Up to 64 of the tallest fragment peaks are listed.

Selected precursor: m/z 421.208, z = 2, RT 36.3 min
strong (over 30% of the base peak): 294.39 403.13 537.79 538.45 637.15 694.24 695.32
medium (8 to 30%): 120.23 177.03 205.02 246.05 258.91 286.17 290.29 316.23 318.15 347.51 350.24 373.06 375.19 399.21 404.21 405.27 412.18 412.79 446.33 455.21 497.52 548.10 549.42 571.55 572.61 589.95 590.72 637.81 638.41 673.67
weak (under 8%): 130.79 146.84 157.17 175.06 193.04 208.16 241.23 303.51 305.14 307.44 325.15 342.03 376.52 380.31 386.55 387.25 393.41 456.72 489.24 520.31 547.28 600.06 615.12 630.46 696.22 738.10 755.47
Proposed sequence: FGVDEFK, good
Theoretical neutral mass: 840.4018 Da
Source protein: Elongation factor 2 (Os02g0519900, A3A7F2)
Species: Oryza sativa
Order not fixed by the main ion series: D4-E5
Peaks accounted for: y1 146.84, y2 294.39, y4 538.45, y5 637.15, y6 694.24, b2 205.02, b5 548.10, b3-H2O 286.17, a2 177.03, precursor-H2O^2+ 412.18

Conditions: This one is from Oryza sativa. Recorded for this sample: material: undifferentiated cultured cells; extract: tryptic digest; fraction: SCX flow-through. The digest was prepared with trypsin. These are CID spectra acquired on LTQ Orbitrap. Fragments were measured at unit resolution, so match them within 0.5 m/z.